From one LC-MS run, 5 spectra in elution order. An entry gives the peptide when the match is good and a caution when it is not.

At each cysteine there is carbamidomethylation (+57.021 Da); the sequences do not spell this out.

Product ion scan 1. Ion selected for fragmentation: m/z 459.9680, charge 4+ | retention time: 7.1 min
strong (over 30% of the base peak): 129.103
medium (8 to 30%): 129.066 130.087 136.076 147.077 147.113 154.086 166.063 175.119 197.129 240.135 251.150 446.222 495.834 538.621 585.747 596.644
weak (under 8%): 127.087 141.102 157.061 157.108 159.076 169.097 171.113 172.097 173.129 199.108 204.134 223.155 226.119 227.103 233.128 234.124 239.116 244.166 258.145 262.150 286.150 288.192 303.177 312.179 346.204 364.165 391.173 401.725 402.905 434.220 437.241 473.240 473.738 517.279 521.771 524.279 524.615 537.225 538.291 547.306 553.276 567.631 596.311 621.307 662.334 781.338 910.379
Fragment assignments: 147.113: y(1) +K; 204.134: y(2) +G; 364.165: y(3) +C; 621.307: y(5) +EK; 781.338: y(6) +C; 391.173: y(6)++; 910.379: y(7) +E; 537.225: y(8)++ +Y; 585.747: y(9)++ +P; 251.150: b(2) +IH; 129.103: y(1)-H2O; 130.087: y(1)-NH3; 223.155: a(2); 136.076: imm. Y
Likeliest peptide: IHTGEKPYECEKCGK at M+1, 35%; or IHTGEKPYECKECGK at M+1, 25%; or LHTGEKPYECKECGK at M+1, 25%

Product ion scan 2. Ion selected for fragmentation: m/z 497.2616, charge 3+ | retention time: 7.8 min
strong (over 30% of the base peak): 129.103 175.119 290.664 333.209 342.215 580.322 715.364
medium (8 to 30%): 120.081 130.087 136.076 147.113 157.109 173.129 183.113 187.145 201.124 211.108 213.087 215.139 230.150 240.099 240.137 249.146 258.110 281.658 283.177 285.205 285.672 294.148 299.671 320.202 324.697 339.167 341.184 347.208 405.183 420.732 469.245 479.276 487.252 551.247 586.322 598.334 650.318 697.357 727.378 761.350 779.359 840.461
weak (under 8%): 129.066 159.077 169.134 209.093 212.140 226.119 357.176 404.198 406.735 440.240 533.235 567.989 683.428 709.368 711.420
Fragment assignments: 147.113: y(1) +K; 294.148: y(2) +M(+15.99); 551.247: y(4) +Q(+0.98)Q; 650.318: y(5) +V; 779.359: y(6) +E; 285.205: b(2) +RK; 249.146: b(4)++ +PD; 598.334: b(5) +T; 299.671: b(5)++; 711.420: b(6) +I; 840.461: b(7) +E; 420.732: b(7)++; 129.103: y(1)-H2O; 130.087: y(1)-NH3; 230.150: y(2)-CH4SO; 404.198: y(3)-H2O; 405.183: y(3)-NH3; 487.252: y(4)-CH4SO; 586.322: y(5)-CH4SO; 715.364: y(6)-CH4SO; 761.350: y(6)-H2O; 479.276: b(4)-H2O; 240.137: b(4)-H2O++; 580.322: b(5)-H2O; 290.664: b(5)-H2O++; 347.208: b(6)-H2O++; 341.184: int KPD; 357.176: int VQ(+0.98)Q
Likeliest peptide: RKPDTIEVQ(+0.98)QM(+15.99)K, 85%; or RKPDTIEVQQ(+0.98)M(+15.99)K, 10%
The doubt is over which residue is modified.
PTMs: deamidation on Q9 and oxidation on M11
Matched intensity: 51%

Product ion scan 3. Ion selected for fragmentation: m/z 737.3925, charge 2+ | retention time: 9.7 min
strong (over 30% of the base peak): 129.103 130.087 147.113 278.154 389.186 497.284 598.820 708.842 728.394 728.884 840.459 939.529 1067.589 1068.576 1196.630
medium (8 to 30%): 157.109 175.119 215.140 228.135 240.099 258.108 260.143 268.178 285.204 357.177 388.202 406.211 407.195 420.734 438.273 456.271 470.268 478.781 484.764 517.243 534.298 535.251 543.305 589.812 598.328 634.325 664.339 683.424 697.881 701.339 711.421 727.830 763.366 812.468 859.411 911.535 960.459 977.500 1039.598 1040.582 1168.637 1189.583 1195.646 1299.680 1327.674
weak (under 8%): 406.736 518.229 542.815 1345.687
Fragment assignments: 147.113: y(1) +K; 278.154: y(2) +M; 407.195: y(3) +Q(+0.98); 535.251: y(4) +Q; 634.325: y(5) +V; 763.366: y(6) +E; 977.500: y(8) +TI; 1189.583: y(10) +PD; 285.204: b(2) +RK; 497.284: b(4) +PD; 598.328: b(5) +T; 711.421: b(6) +I; 840.459: b(7) +E; 420.734: b(7)++; 939.529: b(8) +V; 470.268: b(8)++; 1067.589: b(9) +Q; 534.298: b(9)++; 1196.630: b(10) +Q(+0.98); 598.820: b(10)++; 1327.674: b(11) +M; 664.339: b(11)++; 129.103: y(1)-H2O; 130.087: y(1)-NH3; 260.143: y(2)-H2O; 389.186: y(3)-H2O; 517.243: y(4)-H2O; 518.229: y(4)-NH3; 268.178: b(2)-NH3; 589.812: b(10)-H2O++; 683.424: a(6); 812.468: a(7); 911.535: a(8); 1039.598: a(9); 1168.637: a(10); 1299.680: a(11); 728.394: parent-H2O++; 728.884: parent-NH3++; 215.140: int TI; 228.135: int VQ; 258.108: int QQ(+0.98); 357.177: int EVQ
Likeliest peptide: RKPDTIEVQQ(+0.98)MK, 90%; or RKPDTIEVQ(+0.98)QMK, 10%
The doubt is over which residue is modified.
PTMs: deamidation on Q10
Matched intensity: 78%

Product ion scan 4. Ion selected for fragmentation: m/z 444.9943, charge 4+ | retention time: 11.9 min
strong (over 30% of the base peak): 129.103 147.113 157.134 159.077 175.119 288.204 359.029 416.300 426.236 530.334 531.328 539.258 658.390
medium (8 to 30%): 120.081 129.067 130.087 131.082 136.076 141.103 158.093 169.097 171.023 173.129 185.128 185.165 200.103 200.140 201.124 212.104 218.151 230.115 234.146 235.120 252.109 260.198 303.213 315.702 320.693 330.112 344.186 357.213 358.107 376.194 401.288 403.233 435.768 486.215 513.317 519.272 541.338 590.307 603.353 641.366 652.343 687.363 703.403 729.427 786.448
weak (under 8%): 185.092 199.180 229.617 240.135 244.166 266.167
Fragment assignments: 175.119: y(1) +R; 376.194: y(3) +SN; 539.258: y(4) +Y; 652.343: y(5) +L; 185.128: b(2) +AI; 541.338: b(5) +KLD; 158.093: y(1)-NH3; 157.134: a(2); 136.076: imm. Y
Likeliest peptide: AIKLDPHNHVLYSNR, 90%
PTMs: none
Matched intensity: 17%

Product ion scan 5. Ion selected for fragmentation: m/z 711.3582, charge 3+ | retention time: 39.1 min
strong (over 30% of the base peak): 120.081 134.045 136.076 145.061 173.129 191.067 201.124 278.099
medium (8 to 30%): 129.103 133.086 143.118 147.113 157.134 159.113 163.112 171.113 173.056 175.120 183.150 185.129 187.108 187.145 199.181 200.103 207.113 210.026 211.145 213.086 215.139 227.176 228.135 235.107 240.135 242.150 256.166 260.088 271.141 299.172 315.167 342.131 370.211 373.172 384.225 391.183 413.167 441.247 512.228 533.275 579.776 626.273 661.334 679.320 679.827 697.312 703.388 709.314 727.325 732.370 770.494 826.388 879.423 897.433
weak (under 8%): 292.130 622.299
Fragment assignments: 134.045: y(1) +D; 191.067: y(2) +G; 278.099: y(3) +S; 391.183: y(4) +L; 201.124: b(2) +SI; 315.167: b(3) +N; 727.325: b(7); 826.388: b(8) +V; 897.433: b(9) +A; 173.056: y(2)-H2O; 260.088: y(3)-H2O; 373.172: y(4)-H2O; 709.314: b(7)-H2O; 879.423: b(9)-H2O; 173.129: a(2); 143.118: int AV-CO; 145.061: int SG; 157.134: int AI-CO; 171.113: int AV; 185.129: int AI; 199.181: int IL-CO; 200.103: int QA; 207.113: int AY-CO; 213.086: int PD; 227.176: int IL; 228.135: int IN; 235.107: int AY; 242.150: int AVA; 256.166: int AAI; 271.141: int QAA; 292.130: int AYG; 299.172: int AVQ; 342.131: int PDE; 370.211: int AAVQ; 384.225: int QAAI; 413.167: int PDEA; 136.076: imm. Y
Likeliest peptide: SINPDEAVAYGAAVQAAILSGD, 90%
PTMs: none
Matched intensity: 71%

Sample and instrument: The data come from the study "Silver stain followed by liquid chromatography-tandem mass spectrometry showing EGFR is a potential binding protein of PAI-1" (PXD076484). Species sampled: Homo sapiens. Conditions of this sample: strain: Panc-1; material: pancreatic ductal adenocarcinoma cells; treatment: pull-down with bait Flag-PAI-1; extract: anti-Flag immunoprecipitate. Proteins were cut into peptides with trypsin. Setup: Q Exactive Plus, HCD.